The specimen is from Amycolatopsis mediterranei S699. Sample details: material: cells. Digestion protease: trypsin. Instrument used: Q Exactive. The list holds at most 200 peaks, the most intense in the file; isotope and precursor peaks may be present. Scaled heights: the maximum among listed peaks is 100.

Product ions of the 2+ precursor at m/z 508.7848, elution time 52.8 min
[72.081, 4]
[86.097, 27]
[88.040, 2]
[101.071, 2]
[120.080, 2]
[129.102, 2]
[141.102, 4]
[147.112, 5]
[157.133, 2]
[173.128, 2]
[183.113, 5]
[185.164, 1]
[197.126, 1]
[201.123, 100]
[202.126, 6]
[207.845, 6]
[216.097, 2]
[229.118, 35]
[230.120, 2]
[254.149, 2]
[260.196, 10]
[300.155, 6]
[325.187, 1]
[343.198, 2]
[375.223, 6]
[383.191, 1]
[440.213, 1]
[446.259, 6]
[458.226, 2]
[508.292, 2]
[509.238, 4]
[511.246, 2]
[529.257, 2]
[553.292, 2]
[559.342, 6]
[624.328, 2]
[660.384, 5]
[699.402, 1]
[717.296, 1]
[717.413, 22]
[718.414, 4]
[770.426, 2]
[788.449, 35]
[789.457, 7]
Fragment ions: y1 +K 147.11 | y2 +L 260.20 | y3 +D 375.22 | y4 +A 446.26 | y5 +L 559.34 | y6 +T 660.38 | y7 +G 717.41 | y8 +A 788.45 | b2 +DL 229.12 | b3 +A 300.16 | b5 +GT 458.23 | y1-H2O 129.10 | y7-H2O 699.40 | b5-H2O 440.21 | b6-H2O 553.29 | b7-H2O 624.33 | a1 88.04 | a2 201.12 | internal LAGT 343.20 | immonium L/I 86.10 | a2 iso1 202.13 | b2 iso1 230.12 | y7 iso1 718.41 | y8 iso1 789.46
Putative IDs:
#1 DLAGTLADLK - 99%
Precursor error: +0.1 ppm; Bonds covered: 8 of 9; Source protein: Glyoxalase/bleomycin resistance protein/dioxygenase (RAM_34285, A0A9R0UC27); Location: 69-78; Order taken from the database: D1-L2